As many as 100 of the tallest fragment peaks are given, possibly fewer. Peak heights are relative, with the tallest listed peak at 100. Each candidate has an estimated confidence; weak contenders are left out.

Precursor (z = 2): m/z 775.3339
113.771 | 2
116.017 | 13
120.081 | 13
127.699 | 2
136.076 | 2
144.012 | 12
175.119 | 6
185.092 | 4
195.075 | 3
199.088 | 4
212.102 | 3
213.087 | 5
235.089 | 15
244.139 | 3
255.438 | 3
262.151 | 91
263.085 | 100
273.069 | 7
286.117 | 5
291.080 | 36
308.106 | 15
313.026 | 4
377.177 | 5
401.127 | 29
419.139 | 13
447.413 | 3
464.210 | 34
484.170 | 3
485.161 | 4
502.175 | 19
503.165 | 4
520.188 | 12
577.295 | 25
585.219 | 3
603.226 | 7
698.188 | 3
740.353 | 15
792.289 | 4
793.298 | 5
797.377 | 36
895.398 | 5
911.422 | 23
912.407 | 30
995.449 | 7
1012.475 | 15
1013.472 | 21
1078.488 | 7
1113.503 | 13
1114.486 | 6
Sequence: C(+57.02)FQ(+0.98)TTNGYLSDSR
Chance of being right: 0.95
Next best: none
Calculated mass: 1548.6515 Da
Explained intensity: 48%
Order taken from the database: C1-F2
Interpreted peaks: y1 175.12, y2 262.15, y3 377.18, y4 464.21, y5 577.30, y6 740.35, y7 797.38, y8 911.42, y9 1012.48, y10 1113.50, b2 308.11, y2-H2O 244.14, y9-NH3 995.45, b3-H2O 419.14, b4-H2O 520.19, b7-H2O 792.29, imm(F) 120.08, imm(Y) 136.08

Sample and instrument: organism=Homo sapiens. Cleaved with trypsin. Note that fragmentation was by HCD.